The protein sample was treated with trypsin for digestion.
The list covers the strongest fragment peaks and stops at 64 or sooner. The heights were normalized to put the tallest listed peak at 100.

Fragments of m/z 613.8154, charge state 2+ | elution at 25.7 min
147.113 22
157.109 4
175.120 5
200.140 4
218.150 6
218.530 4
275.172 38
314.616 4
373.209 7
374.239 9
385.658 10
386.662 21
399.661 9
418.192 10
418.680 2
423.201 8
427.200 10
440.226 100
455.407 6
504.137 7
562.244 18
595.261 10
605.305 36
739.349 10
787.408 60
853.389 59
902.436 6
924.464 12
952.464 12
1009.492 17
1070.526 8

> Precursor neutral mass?
1225.616 Da, found by subtracting 1.00728 from the m/z and multiplying the difference by 2.

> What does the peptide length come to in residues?
Residue count: 13.

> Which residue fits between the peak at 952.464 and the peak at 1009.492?
It works out to 57.028, which fits glycine (G) (residue mass 57.021).

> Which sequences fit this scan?
RPAN(deam)GAGNNVGAK
ID confidence: 99%
Other possibilities: -

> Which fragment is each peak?
  147.113 y1 +K
  218.150 y2 +A
  275.172 y3 +G
  374.239 y4 +V
  787.408 y9
  902.436 y10 +N(deam)
  1070.526 y12 +PA
  440.226 b4
  739.349 b8
  853.389 b9 +N
  427.200 b9++
  952.464 b10 +V
  1009.492 b11 +G
  200.140 y2-H2O
  423.201 b4-NH3
  418.192 b9-H2O++
  924.464 a10
  605.305 p-NH3++

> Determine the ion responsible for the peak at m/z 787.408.
Assignment for m/z 787.408: y9, i.e. the last 9 residues (GAGNNVGAK), charge 1+.

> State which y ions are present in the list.
y1, y2, y3, y4, y9, y10 and y12.

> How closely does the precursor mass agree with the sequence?
The theoretical value, m/z 613.8155, yields a relative error of -0.1 ppm.

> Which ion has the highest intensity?
It is b4 at m/z 440.226: the first 4 residues (RPAN), charge 1+.